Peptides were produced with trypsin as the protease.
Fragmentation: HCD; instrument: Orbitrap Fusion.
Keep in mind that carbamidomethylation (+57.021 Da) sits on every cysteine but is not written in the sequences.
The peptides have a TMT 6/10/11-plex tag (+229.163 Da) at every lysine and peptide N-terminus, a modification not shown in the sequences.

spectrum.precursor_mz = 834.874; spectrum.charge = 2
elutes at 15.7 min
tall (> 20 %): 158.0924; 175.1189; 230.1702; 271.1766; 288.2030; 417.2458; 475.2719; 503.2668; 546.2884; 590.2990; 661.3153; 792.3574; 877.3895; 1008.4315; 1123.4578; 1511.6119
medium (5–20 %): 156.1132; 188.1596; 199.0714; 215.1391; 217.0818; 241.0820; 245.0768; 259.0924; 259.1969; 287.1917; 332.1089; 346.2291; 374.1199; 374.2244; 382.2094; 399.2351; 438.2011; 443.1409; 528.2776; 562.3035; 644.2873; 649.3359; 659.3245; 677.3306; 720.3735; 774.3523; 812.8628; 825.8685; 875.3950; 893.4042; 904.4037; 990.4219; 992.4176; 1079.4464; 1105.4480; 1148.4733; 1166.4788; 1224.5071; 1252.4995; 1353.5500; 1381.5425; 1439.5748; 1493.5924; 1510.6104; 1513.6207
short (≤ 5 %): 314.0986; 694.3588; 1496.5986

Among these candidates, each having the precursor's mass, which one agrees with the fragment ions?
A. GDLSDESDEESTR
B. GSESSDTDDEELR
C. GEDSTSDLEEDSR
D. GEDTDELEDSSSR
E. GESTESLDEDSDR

GSESSDTDDEELR, option B. Matched fragment ions of the b and y series: 2 for A, 20 for B, 2 for C, 2 for D and 4 for E.

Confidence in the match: 0.99
Peaks accounted for: 158.0924 -> y1-NH3, 175.1189 -> y1, 199.0714 -> internal SE-H2O, 217.0818 -> internal SE, 230.1702 -> intact tag, 241.0820 -> internal EE-H2O, 245.0768 -> internal DE, 259.0924 -> internal EE, 259.1969 -> a1, 271.1766 -> y2-NH3, 287.1917 -> b1, 288.2030 -> y2, 314.0986 -> internal DTD-H2O, 332.1089 -> internal DTD, 346.2291 -> a2, 374.1199 -> internal DEE, 374.2244 -> b2, 399.2351 -> y3-H2O, 417.2458 -> y3, 475.2719 -> a3, 503.2668 -> b3, 528.2776 -> y4-H2O, 546.2884 -> y4, 562.3035 -> a4, 590.2990 -> b4, 644.2873 -> y5-NH3, 649.3359 -> a5, 659.3245 -> b5-H2O, 661.3153 -> y5, 677.3306 -> b5, 774.3523 -> b6-H2O, 792.3574 -> b6, 825.8685 -> precursor-H2O²⁺, 875.3950 -> b7-H2O, 877.3895 -> y7, 893.4042 -> b7, 990.4219 -> b8-H2O, 992.4176 -> y8, 1008.4315 -> b8, 1079.4464 -> y9, 1105.4480 -> b9-H2O, 1123.4578 -> b9, 1148.4733 -> y10-H2O, 1166.4788 -> y10, 1224.5071 -> a10, 1252.4995 -> b10, 1353.5500 -> a11, 1381.5425 -> b11